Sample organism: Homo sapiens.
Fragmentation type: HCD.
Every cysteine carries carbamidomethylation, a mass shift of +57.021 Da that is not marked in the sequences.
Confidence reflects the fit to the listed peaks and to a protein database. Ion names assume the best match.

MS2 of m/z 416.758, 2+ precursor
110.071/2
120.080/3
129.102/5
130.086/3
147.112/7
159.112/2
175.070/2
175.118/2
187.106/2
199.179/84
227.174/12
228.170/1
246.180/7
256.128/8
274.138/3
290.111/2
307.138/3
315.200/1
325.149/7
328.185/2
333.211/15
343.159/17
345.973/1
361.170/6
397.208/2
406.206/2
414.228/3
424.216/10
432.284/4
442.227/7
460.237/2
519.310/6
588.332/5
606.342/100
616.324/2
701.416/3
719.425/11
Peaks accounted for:
ion	m/z
y6	606.342
a2	199.179
y3	333.211
b2	227.174
y7	719.425
internal SSV-18	256.128
y1	147.112
y2	246.180
internal SSVS	361.170
y5	519.310
y6-18	588.332
y1-18	129.102
y1-17	130.086
internal SSV	274.138
y7-18	701.416
internal SV	187.106
internal SV-28	159.112
internal SS	175.070
y3-18	315.200
y2-18	228.170
Candidates:
1. LISSVSVK: 99%
PTMs: none
Molecular formula: C37H69N9O12
Theoretical neutral mass: 831.5066 Da
Intensity explained: 80%
Protein's organism: Homo sapiens